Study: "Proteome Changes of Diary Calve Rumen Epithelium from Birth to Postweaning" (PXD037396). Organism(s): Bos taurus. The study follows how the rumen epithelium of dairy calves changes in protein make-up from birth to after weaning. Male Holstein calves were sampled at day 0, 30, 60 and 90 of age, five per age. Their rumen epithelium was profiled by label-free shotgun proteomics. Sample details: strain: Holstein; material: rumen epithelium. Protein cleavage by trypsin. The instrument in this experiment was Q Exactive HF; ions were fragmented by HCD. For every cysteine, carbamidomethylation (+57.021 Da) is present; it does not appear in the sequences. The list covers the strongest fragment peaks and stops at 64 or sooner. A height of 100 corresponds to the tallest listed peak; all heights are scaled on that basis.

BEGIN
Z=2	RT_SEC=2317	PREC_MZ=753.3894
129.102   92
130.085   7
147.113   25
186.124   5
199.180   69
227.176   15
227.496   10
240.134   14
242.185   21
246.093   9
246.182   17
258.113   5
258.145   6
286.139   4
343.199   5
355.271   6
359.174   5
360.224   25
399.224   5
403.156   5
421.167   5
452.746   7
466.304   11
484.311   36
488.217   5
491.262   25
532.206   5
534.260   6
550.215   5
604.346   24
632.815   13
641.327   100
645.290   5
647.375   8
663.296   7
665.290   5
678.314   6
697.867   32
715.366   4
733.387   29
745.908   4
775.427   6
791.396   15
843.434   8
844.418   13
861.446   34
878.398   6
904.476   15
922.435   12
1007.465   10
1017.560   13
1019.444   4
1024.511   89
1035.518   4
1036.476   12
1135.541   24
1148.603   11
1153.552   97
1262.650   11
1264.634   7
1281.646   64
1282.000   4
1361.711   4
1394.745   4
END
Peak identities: 147.113 y1 +K, 246.182 y2 +V, 360.224 y3 +N, 491.262 y4 +M, 604.346 y5 +L, 733.387 y6 +E, 861.446 y7 +Q, 1024.511 y8 +Y, 1153.552 y9 +E, 1281.646 y10 +K, 641.327 y10²⁺, 697.867 y11²⁺ +L, 129.102 y1-H2O, 130.085 y1-NH3, 343.199 y3-NH3, 843.434 y7-H2O, 844.418 y7-NH3, 1135.541 y9-H2O, 632.815 y10-NH3²⁺, 240.134 internal KE-H2O, 242.185 internal LK, 258.145 internal KE, 359.174 internal LMN, 488.217 internal ELMN, 550.215 internal EYQE
Matches:
  (pyro)-QLKEYQELMNVK 0.99
Mods: cyclisation to pyroglutamate on the N-terminus | Formula: C67H108N16O21S | Calculated mass: 1504.7596 Da | Backbone bonds with an ion: 11 of 11 | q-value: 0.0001 | Taxon: Bos taurus | Stretches of unproven order: none